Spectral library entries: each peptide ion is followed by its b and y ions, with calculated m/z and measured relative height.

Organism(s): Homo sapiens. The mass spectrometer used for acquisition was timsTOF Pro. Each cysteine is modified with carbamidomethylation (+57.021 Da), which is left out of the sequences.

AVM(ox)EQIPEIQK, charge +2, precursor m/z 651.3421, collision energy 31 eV
- 614.351=100.0 = y5
- 447.191=80.9 = b4
- 318.148=77.6 = b3
- 575.249=68.8 = b5
- 727.435=55.8 = y6
- 688.333=50.3 = b6
- 1131.571=46.5 = y9
- 855.493=45.9 = y7
- 388.255=37.2 = y3
- 1027.513=35.0 = b9
- 914.429=30.6 = b8
- 984.536=24.6 = y8
- 517.298=16.4 = y4
- 1155.571=12.6 = b10

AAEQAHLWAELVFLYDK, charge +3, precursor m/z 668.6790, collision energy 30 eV
- 685.356=100.0 = y5
- 425.203=55.1 = y3
- 931.478=50.6 = y15 2+
- 784.424=49.1 = y6
- 400.183=45.6 = b4
- 966.996=35.2 = y16 2+
- 642.337=34.4 = y10 2+
- 449.258=32.9 = y7 2+
- 554.265=31.2 = b10 2+
- 454.225=29.2 = b8 2+
- 392.716=28.9 = y6 2+
- 262.140=26.9 = y2
- 721.363=25.9 = b7
- 608.279=24.2 = b6
- 610.807=23.9 = b11 2+
- 866.956=23.4 = y14 2+
- 538.287=23.2 = y4
- 1026.551=22.7 = y8
- 1319.674=19.4 = b12
- 660.341=19.2 = b12 2+
- 1107.522=16.5 = b10
- 978.479=15.2 = b9
- 489.743=14.5 = b9 2+
- 698.879=12.7 = y11 2+
- 907.442=12.5 = b8
- 802.927=12.2 = y13 2+
- 1283.667=12.0 = y10
- 1220.606=11.5 = b11
- 767.409=10.5 = y12 2+
- 897.508=10.2 = y7
- 1097.588=8.0 = y9

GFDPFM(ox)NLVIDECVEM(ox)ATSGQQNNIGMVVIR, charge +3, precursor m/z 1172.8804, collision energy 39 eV
- 486.340=100.0 = y4
- 758.899=94.7 = y14 2+
- 938.408=76.7 = b8
- 1037.476=65.4 = b9
- 1184.041=56.4 = y21 2+
- 1150.560=52.6 = b10
- 867.935=50.4 = y16 2+
- 636.348=49.6 = y11 2+
- 1015.572=46.6 = y9
- 711.281=42.1 = b6
- 674.402=36.1 = y6
- 932.456=33.8 = y17 2+

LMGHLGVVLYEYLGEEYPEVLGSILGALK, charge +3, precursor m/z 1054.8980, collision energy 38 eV
- 598.866=100.0 = y12 2+
- 902.453=100.0 = b16 2+
- 245.132=90.2 = b2
- 758.477=89.1 = y8
- 606.826=65.5 = b11 2+
- 773.410=62.1 = b14 2+
- 744.919=58.1 = y14 2+
- 680.398=57.5 = y13 2+
- 809.440=57.5 = y15 2+
- 260.197=56.9 = y2
- 701.456=54.6 = y7
- 920.539=53.5 = b9
- 1388.219=53.5 = b25 2+
- 688.358=51.7 = b12 2+
- 983.985=51.7 = b17 2+
- 1083.602=51.2 = b10
- 744.900=50.6 = b13 2+
- 1196.725=50.6 = y12
- 331.234=50.0 = y3
- 837.932=49.4 = b15 2+
- 970.630=43.7 = y10
- 837.951=43.1 = y16 2+
- 609.318=39.6 = b6
- 388.255=39.1 = y4
- 1097.032=38.5 = b19 2+
- 1146.567=37.4 = b20 2+
- 1275.135=36.8 = b23 2+
- 614.424=30.5 = y6
- 708.386=28.7 = b7
- 1488.792=28.1 = b13
- 807.455=24.7 = b8
- 1212.645=21.3 = b11
- 871.561=11.5 = y9
- 1359.788=6.3 = y13

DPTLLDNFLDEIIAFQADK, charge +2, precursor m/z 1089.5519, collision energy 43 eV
- 314.135=100.0 = b3
- 792.425=96.3 = y7
- 905.509=78.9 = y8
- 540.303=75.2 = b5
- 427.219=73.4 = b4
- 608.304=73.4 = y5
- 679.341=68.8 = y6
- 916.441=64.2 = b8
- 461.235=51.4 = y4
- 655.330=48.6 = b6
- 769.373=45.9 = b7
- 1149.579=45.9 = y10
- 1144.552=30.3 = b10
- 1034.552=25.7 = y9

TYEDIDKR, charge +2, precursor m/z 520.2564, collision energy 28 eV
- 775.394=100.0 = y6
- 303.214=55.6 = y2
- 418.241=47.2 = y3
- 646.352=43.4 = y5
- 265.118=37.2 = b2
- 531.325=34.0 = y4
- 938.458=25.7 = y7
- 737.299=20.5 = b6

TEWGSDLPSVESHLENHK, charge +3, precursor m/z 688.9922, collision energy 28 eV
- 752.873=100.0 = y13 2+
- 417.177=88.4 = b3
- 824.900=76.9 = y15 2+
- 638.818=59.5 = y11 2+
- 917.940=59.5 = y16 2+
- 561.230=56.6 = b5
- 796.389=53.8 = y14 2+
- 695.360=53.2 = y12 2+
- 231.098=52.6 = b2
- 993.475=46.8 = y8

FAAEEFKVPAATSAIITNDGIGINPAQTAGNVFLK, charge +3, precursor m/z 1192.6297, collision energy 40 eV
- 914.981=100.0 = y18 2+
- 874.467=99.0 = b17 2+
- 407.265=93.2 = y3
- 1145.631=86.4 = y11
- 823.398=77.7 = b7
- 620.377=71.8 = y5
- 715.394=62.2 = y14 2+
- 823.943=62.2 = b16 2+
- 1078.589=62.2 = y21 2+
- 771.936=61.2 = y15 2+
- 748.435=48.5 = y7
- 677.398=36.9 = y6
- 849.483=24.3 = y8
- 1259.674=19.4 = y12
- 1074.055=8.7 = b21 2+

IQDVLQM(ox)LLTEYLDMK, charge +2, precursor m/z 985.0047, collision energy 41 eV
- 899.418=100.0 = y7
- 393.180=61.5 = y3
- 456.245=52.9 = b4
- 569.329=50.0 = b5
- 957.507=38.5 = b8
- 798.370=23.1 = y6

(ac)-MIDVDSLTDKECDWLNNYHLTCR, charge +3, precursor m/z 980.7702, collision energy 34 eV
- 1012.441=100.0 = y15 2+
- 1062.965=77.7 = y16 2+
- 917.428=76.9 = b8
- 1196.515=69.2 = b19 2+
- 425.205=66.2 = y6 2+
- 482.227=62.3 = y7 2+
- 1163.023=57.7 = y18 2+
- 932.411=51.6 = b15 2+

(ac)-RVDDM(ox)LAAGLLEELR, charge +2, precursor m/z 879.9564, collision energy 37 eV
- 1100.541=100.0 = b10
- 288.203=90.0 = y2
- 528.241=68.1 = b4
- 987.456=51.6 = b9
- 788.361=39.6 = b6
- 546.288=38.5 = y4
- 1213.625=38.5 = b11
- 772.456=3.5 = y6